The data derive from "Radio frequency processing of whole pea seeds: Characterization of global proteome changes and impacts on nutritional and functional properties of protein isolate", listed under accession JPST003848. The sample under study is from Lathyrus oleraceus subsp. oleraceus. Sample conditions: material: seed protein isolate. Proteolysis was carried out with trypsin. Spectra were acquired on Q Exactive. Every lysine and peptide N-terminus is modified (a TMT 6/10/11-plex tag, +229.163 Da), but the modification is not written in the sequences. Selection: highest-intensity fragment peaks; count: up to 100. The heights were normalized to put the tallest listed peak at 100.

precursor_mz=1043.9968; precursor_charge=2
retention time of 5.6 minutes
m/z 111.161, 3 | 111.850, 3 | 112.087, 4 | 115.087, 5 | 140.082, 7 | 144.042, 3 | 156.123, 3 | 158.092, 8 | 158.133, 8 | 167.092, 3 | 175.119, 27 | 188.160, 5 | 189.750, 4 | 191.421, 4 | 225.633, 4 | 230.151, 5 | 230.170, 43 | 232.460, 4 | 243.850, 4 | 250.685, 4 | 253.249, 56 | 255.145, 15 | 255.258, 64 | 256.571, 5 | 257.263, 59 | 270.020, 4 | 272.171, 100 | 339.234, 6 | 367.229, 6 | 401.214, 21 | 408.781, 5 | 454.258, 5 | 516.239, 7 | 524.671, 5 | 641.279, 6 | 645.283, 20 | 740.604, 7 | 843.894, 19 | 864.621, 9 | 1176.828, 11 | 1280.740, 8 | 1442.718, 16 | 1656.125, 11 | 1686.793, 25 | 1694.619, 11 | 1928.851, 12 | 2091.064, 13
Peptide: HSEKEEEDEDEPR
Confidence in the match: 0.99
Mods: only the fixed ones
Explained intensity: 47%
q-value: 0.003
Labelled peaks:
175.119,y1
272.171,y2
401.214,y3
516.239,y4
645.283,y5
367.229,b1
454.258,b2
1442.718,b8
1686.793,b10
843.894,b10^2
158.092,y1-NH3
255.145,y2-NH3
339.234,a1
112.087,imm. R-NH3
230.170,cleaved tag